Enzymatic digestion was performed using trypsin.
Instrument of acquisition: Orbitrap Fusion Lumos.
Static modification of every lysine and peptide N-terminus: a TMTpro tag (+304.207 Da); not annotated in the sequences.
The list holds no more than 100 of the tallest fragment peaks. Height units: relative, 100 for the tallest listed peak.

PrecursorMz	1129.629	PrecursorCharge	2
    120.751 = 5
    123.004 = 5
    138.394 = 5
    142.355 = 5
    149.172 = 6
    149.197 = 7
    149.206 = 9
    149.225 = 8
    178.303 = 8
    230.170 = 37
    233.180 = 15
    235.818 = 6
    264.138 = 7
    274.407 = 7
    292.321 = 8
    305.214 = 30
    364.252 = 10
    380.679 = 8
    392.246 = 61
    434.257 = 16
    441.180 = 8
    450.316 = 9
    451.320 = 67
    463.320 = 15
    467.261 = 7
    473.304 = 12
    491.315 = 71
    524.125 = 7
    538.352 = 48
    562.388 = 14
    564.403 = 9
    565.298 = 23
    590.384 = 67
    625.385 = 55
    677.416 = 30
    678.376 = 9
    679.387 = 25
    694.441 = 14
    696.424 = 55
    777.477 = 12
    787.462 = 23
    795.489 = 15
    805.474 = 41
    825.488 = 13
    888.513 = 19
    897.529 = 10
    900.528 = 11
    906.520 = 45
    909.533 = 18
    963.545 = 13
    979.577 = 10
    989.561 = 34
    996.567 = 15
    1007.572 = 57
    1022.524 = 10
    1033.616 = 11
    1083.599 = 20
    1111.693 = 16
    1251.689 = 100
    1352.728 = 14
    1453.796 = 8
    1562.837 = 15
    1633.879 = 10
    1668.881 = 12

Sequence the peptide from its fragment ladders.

The precursor m/z of 1129.629 at charge 2+ translates to a neutral mass of 2257.243 Da.

y series, reading in from the C-terminus, initial value water plus a proton (19.018):
y1 451.320: +432.302 = K(+304.21)
y2 538.352: +87.032 = S
y3 625.385: +87.033 = S
y4 696.424: +71.039 = A
y5 795.489: +99.065 = V
y6 909.533: +114.044 = N
y7 996.567: +87.034 = S
y8 1083.599: +87.032 = S
y10 1251.689: +168.090 = possibly A + P (order not shown)
y11 1352.728: +101.039 = T
y12 1453.796: +101.068 = T
y14 1668.881: +215.085 = possibly N + T, or Q + S (order not shown)
Whole peptide (MH+) minus the last y ion: 589.37 = possibly E + R, or V + W, after taking off the terminal +304.21 (order not shown)

The b-ion series, read from the N-terminus, with a start of 1.007 (one proton):
b1 392.246: +391.239 = S with the terminal +304.21
b2 491.315: +99.069 = V
b3 590.384: +99.069 = V
b4 677.416: +87.032 = S
b5 805.474: +128.058 = Q
b6 906.520: +101.046 = T
b7 1007.572: +101.052 = T
b? 1562.837: +555.265 = an unassigned stretch
b? 1633.879: +71.042 = A
From the final b ion to the whole peptide (MH+ minus water): 606.36 = an unassigned stretch

Sequence with mass gaps: SVVSQTT(168.090 Da)SSNVASSK.

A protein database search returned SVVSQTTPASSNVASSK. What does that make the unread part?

Gap 168.090 -> PA (168.090)
The whole peptide comes to 2257.241 Da, against 2257.243 measured.

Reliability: very high
Ions assigned: {"whole tag": 305.214, "a1": 364.252, "b1": 392.246, "y1": 451.320, "a2": 463.320, "b2-H2O": 473.304, "b2": 491.315, "y2": 538.352, "a3": 562.388, "b3": 590.384, "y3": 625.385, "b4": 677.416, "y4": 696.424, "y5-H2O": 777.477, "b5-H2O": 787.462, "y5": 795.489, "b5": 805.474, "b6-H2O": 888.513, "b6": 906.520, "y6": 909.533, "a7": 979.577, "b7-H2O": 989.561, "y7": 996.567, "b7": 1007.572, "y8": 1083.599, "y10": 1251.689, "y11": 1352.728, "y12": 1453.796, "b13": 1562.837, "b14": 1633.879, "y14": 1668.881}